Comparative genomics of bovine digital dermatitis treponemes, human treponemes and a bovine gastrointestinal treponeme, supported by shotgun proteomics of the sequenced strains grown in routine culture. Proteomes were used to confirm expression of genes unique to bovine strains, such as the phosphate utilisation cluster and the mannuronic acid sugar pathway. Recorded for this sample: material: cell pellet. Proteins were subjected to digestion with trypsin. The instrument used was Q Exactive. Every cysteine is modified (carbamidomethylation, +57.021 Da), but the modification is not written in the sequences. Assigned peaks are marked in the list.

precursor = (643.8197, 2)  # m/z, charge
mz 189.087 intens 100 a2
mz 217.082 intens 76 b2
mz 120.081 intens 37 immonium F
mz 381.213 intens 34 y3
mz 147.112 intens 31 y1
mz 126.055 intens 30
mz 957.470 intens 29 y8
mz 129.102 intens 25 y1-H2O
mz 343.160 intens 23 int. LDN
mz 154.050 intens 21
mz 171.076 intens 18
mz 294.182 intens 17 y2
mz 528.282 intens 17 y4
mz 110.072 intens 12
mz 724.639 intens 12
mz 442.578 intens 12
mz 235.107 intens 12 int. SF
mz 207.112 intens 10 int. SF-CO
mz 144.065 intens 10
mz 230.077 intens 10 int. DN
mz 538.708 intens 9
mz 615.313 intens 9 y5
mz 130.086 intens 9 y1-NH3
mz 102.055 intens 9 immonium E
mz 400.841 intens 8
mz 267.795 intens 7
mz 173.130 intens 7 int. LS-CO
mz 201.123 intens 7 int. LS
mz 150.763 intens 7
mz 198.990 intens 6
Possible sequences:
1) SELDNLSFSFK - almost certain
Modifications: none; Chemical formula: C58H87N13O20; Precursor error: +4.5 ppm; Bond coverage: 7 of 10; From protein: Dentilisin complex subunit PrcA (HMPREF9195_01548, A0AA87NR84); Measured neutral mass: 1285.625 Da